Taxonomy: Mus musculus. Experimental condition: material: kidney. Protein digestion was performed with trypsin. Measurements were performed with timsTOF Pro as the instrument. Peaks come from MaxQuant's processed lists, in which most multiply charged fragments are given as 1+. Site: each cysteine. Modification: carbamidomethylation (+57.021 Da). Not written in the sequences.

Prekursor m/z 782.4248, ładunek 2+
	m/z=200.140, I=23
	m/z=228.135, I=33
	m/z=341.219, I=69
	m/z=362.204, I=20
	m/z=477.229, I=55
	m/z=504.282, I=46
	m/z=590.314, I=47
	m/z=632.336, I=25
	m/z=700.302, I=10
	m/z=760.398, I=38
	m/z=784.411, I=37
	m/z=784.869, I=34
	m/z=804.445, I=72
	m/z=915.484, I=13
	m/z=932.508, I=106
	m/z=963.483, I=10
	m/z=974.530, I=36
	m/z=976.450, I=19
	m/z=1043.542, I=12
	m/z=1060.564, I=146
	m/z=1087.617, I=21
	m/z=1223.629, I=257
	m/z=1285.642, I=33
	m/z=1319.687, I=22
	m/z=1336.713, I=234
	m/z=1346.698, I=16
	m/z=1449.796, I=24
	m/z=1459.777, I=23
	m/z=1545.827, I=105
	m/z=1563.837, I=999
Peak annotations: 362.204 y(4); 477.229 y(5) +D; 590.314 y(6) +I; 804.445 y(7) +K[+86.0368]; 932.508 y(8) +Q; 1060.564 y(9) +Q; 1223.629 y(10) +Y; 1336.713 y(11) +I; 1449.796 y(12) +I; 228.135 b(2) +NI; 341.219 b(3) +I; 504.282 b(4) +Y; 632.336 b(5) +Q; 760.398 b(6) +Q; 974.530 b(7) +K[+86.0368]; 1087.617 b(8) +I; 915.484 y(8)-NH3; 1043.542 y(9)-NH3; 1319.687 y(11)-NH3; 200.140 a(2); 1563.837 parent
Matches:
#1 NIIYQQK[+86.0368]IDGTGK	0.90
Formula: C69H114N18O23
Share of listed intensity explained: 89%
Taxon: Mus musculus
Observed mass: 1562.835 Da
Stretches of unproven order: G10-K13